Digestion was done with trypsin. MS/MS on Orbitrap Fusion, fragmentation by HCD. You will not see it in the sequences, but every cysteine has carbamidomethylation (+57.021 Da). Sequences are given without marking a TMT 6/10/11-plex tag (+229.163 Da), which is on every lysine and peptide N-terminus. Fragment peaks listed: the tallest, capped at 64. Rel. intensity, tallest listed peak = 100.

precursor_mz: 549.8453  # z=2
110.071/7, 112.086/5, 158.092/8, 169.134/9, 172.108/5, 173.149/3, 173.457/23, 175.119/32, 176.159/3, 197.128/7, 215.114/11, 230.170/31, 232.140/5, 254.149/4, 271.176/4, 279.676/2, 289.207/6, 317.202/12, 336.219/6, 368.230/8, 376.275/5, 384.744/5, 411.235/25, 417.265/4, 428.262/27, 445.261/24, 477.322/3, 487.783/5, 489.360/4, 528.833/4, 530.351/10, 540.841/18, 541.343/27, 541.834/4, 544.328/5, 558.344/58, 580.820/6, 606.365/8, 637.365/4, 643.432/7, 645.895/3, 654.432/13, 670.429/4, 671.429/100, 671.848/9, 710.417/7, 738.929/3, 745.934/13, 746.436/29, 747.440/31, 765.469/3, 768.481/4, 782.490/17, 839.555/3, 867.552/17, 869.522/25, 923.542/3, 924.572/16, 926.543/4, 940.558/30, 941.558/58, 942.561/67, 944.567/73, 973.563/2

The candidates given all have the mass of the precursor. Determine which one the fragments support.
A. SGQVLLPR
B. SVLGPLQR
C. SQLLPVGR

C - SQLLPVGR.

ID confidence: confident, 99%
Fragment annotation:
175.119 y1
232.140 y2
428.262 y4
541.343 y5
271.176 y5(2+)
654.432 y6
782.490 y7
317.202 b1
445.261 b2
558.344 b3
671.429 b4
768.481 b5
867.552 b6
924.572 b7
158.092 y1-NH3
215.114 y2-NH3
411.235 y4-NH3
765.469 y7-NH3
289.207 a1
417.265 a2
530.351 a3
643.432 a4
839.555 a6
540.841 parent-H2O(2+)
169.134 int(PV-CO)
197.128 int(PV)
254.149 int(PVG)
112.086 Imm-R-NH3
230.170 whole tag